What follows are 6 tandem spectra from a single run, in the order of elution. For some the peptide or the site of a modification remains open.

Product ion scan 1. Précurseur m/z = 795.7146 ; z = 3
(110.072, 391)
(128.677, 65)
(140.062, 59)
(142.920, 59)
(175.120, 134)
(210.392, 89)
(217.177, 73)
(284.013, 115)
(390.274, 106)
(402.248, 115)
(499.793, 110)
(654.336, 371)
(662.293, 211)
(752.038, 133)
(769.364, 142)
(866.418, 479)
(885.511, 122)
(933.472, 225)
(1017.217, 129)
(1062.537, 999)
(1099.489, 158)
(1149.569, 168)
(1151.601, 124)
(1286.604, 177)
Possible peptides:
1. M(ox)PGMSPANPSLHSPVPDASHSPR	0.50
2. MPGM(ox)SPANPSLHSPVPDASHSPR	0.40
Same sequence; the site is what is uncertain.
Observed mass: 2384.122 Da
Peak annotations for the first candidate: {"175.12": "y1", "654.34": "y6", "769.36": "y7", "866.42": "y8", "1062.54": "y10", "1149.57": "y11", "933.47": "y18++", "1099.49": "b11", "662.29": "b13++", "110.07": "Imm-H"}

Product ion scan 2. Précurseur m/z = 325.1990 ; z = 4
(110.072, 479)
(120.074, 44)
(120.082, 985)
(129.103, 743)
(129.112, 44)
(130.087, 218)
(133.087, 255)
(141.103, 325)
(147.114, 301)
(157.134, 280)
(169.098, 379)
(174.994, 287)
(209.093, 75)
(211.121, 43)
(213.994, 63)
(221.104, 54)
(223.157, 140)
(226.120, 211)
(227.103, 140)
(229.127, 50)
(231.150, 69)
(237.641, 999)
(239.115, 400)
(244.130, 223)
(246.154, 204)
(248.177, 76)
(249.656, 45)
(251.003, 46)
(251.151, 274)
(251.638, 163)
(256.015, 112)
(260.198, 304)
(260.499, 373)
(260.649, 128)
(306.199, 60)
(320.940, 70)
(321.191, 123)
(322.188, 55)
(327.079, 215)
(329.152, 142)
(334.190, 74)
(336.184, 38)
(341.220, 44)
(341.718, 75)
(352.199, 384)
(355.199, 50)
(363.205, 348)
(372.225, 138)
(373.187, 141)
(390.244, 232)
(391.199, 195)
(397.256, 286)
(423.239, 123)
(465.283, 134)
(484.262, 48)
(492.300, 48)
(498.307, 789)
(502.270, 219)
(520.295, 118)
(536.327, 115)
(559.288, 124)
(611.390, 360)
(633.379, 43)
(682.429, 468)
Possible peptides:
1. KDKFPAITHLK	0.99
Molecular formula: C61H100N16O15
Observed mass: 1296.767 Da
Peak annotations: {"147.11": "y1", "260.20": "y2", "397.26": "y3", "498.31": "y4", "249.66": "y4++", "611.39": "y5", "306.20": "y5++", "682.43": "y6", "341.72": "y6++", "390.24": "y7++", "260.50": "y7+++", "244.13": "b2", "372.23": "b3", "129.10": "y1-H2O", "130.09": "y1-NH3", "226.12": "b2-H2O", "227.10": "b2-NH3", "355.20": "b3-NH3", "502.27": "b4-NH3", "251.64": "b4-NH3++", "320.94": "prec-NH3++++", "141.10": "int. PA-CO", "169.10": "int. PA", "211.12": "int. TH-CO", "221.10": "int. TH-H2O", "223.16": "int. HL-CO", "239.12": "int. TH", "251.15": "int. HL", "334.19": "int. ITH-H2O", "352.20": "int. ITH", "391.20": "int. DKF", "423.24": "int. AITH", "465.28": "int. ITHL", "633.38": "int. PAITHL", "110.07": "Imm-H", "120.08": "Imm-F"}

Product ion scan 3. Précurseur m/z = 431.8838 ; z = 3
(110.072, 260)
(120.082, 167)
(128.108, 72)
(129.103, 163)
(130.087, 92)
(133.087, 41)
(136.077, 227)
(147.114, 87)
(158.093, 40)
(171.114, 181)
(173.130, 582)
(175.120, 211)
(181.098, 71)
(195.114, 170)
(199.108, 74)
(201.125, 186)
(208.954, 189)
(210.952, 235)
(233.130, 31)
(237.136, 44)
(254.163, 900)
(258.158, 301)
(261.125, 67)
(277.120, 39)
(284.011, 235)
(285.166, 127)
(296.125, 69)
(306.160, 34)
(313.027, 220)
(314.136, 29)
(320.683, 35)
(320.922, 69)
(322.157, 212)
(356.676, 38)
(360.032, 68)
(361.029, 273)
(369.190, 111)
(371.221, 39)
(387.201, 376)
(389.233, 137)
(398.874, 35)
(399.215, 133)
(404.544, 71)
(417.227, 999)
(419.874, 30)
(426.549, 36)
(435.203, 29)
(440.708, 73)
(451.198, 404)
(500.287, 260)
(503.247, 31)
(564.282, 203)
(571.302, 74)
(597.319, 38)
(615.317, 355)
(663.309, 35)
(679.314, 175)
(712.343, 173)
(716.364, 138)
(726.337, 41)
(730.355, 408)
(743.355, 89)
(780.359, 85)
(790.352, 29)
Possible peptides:
1. RPYPTDLEM(ox)R	0.99
Molecular formula: C55H88N16O18S
Observed mass: 1292.630 Da
Peak annotations: {"175.12": "y1", "322.16": "y2", "451.20": "y3", "564.28": "y4", "679.31": "y5", "780.36": "y6", "254.16": "b2", "417.23": "b3", "730.36": "b6", "158.09": "y1-NH3", "258.16": "y2-CH4SO", "387.20": "y3-CH4SO", "500.29": "y4-CH4SO", "615.32": "y5-CH4SO", "716.36": "y6-CH4SO", "237.14": "b2-NH3", "399.22": "b3-H2O", "597.32": "b5-H2O", "712.34": "b6-H2O", "356.68": "b6-H2O++", "389.23": "a3", "171.11": "int. PT-CO", "181.10": "int. PT-H2O", "199.11": "int. PT", "233.13": "int. PY-CO", "261.13": "int. PY", "296.13": "int. PTD-H2O", "314.14": "int. PTD", "136.08": "Imm-Y"}

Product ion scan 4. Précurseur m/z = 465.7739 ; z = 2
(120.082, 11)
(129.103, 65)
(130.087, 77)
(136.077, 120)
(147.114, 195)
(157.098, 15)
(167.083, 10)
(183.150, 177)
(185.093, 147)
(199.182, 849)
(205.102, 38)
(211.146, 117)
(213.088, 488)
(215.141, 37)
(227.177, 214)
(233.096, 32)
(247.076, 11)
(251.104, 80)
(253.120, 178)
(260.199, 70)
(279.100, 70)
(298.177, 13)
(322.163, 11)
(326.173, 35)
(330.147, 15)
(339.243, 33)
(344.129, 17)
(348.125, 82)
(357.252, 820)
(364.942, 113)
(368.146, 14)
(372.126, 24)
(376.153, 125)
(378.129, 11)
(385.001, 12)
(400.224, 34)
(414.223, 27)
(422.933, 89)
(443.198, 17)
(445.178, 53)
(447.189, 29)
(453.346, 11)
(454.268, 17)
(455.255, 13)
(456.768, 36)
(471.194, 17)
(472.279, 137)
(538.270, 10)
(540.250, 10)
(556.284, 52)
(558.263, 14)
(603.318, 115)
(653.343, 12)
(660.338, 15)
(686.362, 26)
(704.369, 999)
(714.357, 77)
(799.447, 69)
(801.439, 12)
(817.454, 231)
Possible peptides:
1. LLTMDPIK	0.99
Molecular formula: C42H75N9O12S
Observed mass: 929.533 Da
Peak annotations: {"147.11": "y1", "260.20": "y2", "357.25": "y3", "472.28": "y4", "603.32": "y5", "704.37": "y6", "817.45": "y7", "227.18": "b2", "129.10": "y1-H2O", "130.09": "y1-NH3", "339.24": "y3-H2O", "454.27": "y4-H2O", "455.26": "y4-NH3", "686.36": "y6-H2O", "799.45": "y7-H2O", "400.22": "y7-H2O++", "556.28": "b5-H2O", "653.34": "b6-H2O", "199.18": "a2", "456.77": "prec-H2O++", "183.15": "int. PI-CO", "185.09": "int. DP-CO", "205.10": "int. TM-CO", "211.15": "int. PI", "213.09": "int. DP", "215.14": "int. LT", "233.10": "int. TM", "247.08": "int. MD", "326.17": "int. DPI", "344.13": "int. MDP", "348.13": "int. TMD", "445.18": "int. TMDP"}

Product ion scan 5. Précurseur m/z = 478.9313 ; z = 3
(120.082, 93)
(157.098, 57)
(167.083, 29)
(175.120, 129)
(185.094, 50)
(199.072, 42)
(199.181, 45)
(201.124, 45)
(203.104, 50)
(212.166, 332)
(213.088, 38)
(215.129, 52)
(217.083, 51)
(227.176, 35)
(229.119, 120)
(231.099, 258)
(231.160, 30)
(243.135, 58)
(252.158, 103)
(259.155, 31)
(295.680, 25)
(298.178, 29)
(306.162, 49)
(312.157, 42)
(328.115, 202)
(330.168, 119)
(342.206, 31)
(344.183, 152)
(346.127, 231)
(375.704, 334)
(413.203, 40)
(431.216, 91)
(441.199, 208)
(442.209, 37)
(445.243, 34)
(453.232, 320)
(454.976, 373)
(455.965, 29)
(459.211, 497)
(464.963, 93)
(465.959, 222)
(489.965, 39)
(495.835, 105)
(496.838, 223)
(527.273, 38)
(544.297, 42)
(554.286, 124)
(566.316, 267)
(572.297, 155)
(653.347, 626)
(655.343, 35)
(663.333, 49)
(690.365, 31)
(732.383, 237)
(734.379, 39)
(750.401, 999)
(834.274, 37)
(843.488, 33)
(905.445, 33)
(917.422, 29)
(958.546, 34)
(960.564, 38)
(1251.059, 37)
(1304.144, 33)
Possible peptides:
1. IDTEILPSLFMR	0.99
Molecular formula: C65H107N15O19S
Observed mass: 1433.772 Da
Peak annotations: {"175.12": "y1", "306.16": "y2", "453.23": "y3", "566.32": "y4", "653.35": "y5", "750.40": "y6", "375.70": "y6++", "229.12": "b2", "330.17": "b3", "459.21": "b4", "572.30": "b5", "732.38": "y6-H2O", "312.16": "b3-H2O", "441.20": "b4-H2O", "554.29": "b5-H2O", "201.12": "a2", "431.22": "a4", "544.30": "a5", "157.10": "int. PS-CO", "167.08": "int. PS-H2O", "185.09": "int. PS", "199.07": "int. DT-H2O", "199.18": "int. IL-CO", "203.10": "int. TE-CO", "213.09": "int. TE-H2O", "217.08": "int. DT", "227.18": "int. IL", "231.10": "int. TE", "243.14": "int. EI", "298.18": "int. LPS", "328.12": "int. DTE-H2O", "344.18": "int. TEI", "346.13": "int. DTE", "120.08": "Imm-F"}

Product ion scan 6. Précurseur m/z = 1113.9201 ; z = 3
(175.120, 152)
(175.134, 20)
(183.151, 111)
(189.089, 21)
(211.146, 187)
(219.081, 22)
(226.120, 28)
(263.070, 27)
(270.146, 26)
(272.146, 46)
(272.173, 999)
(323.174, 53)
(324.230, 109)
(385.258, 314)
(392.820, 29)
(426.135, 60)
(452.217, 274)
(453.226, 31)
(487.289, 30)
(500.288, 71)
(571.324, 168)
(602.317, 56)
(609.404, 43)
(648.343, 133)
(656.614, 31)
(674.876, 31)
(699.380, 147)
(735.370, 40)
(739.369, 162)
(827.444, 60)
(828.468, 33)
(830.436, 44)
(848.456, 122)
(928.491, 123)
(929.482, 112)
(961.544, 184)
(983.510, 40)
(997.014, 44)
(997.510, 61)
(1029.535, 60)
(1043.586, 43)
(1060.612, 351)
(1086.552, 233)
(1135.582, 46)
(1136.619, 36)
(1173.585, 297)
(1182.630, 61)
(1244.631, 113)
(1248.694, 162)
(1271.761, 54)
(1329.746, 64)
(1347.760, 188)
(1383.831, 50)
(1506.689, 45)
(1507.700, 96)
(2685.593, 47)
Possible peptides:
1. TSVPPQEPVSIIVPIIYDM(ox)ASGTTQQADIPR	0.99
Molecular formula: C147H239N37O49S
Observed mass: 3338.738 Da
Peak annotations: {"175.12": "y1", "272.17": "y2", "385.26": "y3", "500.29": "y4", "571.32": "y5", "699.38": "y6", "827.44": "y7", "928.49": "y8", "1029.54": "y9", "1086.55": "y10", "1173.59": "y11", "1244.63": "y12", "1506.69": "y14", "189.09": "b2", "739.37": "b7", "1248.69": "b12", "1347.76": "b13", "270.15": "b3-H2O", "1329.75": "b13-H2O", "183.15": "int. PI-CO", "211.15": "int. PI", "219.08": "int. M(ox)A", "226.12": "int. PQ", "263.07": "int. DM(ox)", "323.17": "int. PPQ", "324.23": "int. PII", "426.14": "int. YDM(ox)", "452.22": "int. PPQE", "609.40": "int. PVSIIV", "648.34": "int. PPQEPV"}

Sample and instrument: This sample is of Homo sapiens origin. The sample was digested using trypsin. The spectra were recorded with HCD fragmentation.